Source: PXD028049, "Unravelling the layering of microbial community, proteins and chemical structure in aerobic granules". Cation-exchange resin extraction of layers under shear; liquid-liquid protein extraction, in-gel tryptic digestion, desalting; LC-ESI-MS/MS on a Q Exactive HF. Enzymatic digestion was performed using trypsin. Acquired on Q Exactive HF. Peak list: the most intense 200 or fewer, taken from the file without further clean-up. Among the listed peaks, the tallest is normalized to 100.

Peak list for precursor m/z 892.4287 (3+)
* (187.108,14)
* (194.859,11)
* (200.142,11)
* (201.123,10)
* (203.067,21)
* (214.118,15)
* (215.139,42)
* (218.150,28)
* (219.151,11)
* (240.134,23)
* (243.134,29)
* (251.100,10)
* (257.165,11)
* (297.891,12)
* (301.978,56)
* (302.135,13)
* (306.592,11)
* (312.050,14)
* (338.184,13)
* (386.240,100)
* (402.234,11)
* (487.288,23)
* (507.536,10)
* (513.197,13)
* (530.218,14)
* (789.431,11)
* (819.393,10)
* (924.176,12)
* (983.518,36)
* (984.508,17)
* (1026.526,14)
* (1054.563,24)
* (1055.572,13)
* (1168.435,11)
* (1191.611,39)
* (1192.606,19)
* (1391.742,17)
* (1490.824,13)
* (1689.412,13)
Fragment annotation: int SV at 187.11 | y2-NH3 at 201.12 | b2 at 203.07 | int VN at 214.12 | int IT at 215.14 | y2 at 218.15 | int PAA at 240.13 | b3 at 302.14 | int SLH at 338.18 | y4 at 386.24 | y5 at 487.29 | b5-NH3 at 513.20 | b5 at 530.22 | y15++ at 789.43 | y9 at 983.52 | y10 at 1054.56 | y10 13C at 1055.57 | b10-NH3 at 1168.44 | y11 at 1191.61 | y11 13C at 1192.61 | y13 at 1391.74 | y14 at 1490.82
Best hit: SDVNNQNYYSVSLHAGYYITPAAK (confidence 0.99)
Mods: none | Molecular formula: C120H175N31O39 | Calculated monoisotopic mass: 2674.2663 Da | Error: -0.8 ppm | Explained intensity: 66% | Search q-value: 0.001 | Neutral mass: 2674.264 Da | Residues the ladder does not order: S1-D2, Q6-Y9, S12-L13, G16-I19, P21-A22, A23-K24